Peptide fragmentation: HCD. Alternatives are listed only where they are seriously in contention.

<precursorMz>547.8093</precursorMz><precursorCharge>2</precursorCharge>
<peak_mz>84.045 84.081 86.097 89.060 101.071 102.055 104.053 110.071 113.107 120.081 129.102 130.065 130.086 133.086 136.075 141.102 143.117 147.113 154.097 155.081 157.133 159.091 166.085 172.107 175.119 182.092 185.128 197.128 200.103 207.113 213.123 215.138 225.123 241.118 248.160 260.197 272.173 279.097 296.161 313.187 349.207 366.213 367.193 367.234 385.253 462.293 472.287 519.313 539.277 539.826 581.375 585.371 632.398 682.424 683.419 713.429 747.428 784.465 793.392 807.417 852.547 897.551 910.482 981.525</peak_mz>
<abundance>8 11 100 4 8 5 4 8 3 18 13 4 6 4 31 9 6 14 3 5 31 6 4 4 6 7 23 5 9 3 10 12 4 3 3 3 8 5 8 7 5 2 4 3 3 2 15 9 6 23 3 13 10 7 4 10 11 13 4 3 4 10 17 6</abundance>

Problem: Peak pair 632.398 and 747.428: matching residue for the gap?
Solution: The observed gap, 115.030, agrees with the residue mass of aspartate (D), 115.027.

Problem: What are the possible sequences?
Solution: LAYDLGLTTK
How sure: 0.99
Other candidates: none in contention

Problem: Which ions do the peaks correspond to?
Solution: 84.081 immonium K-NH3, 86.097 immonium L/I, 129.102 y1-H2O, 130.086 y1-NH3, 136.075 immonium Y, 147.113 y1, 157.133 a2, 185.128 b2, 197.128 int. LT-H2O, 215.138 int. LT, 248.160 y2, 279.097 int. YD, 349.207 y3, 462.293 y4, 519.313 y5, 632.398 y6, 747.428 y7, 910.482 y8, 981.525 y9

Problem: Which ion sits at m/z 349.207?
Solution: The peak at m/z 349.207 is the ion y3, which here means the last 3 residues (TTK), charge 1+.

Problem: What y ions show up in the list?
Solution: y1, y2, y3, y4, y5, y6, y7, y8 and y9.

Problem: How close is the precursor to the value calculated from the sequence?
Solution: The expected m/z is 547.8082, making the error +1.9 ppm.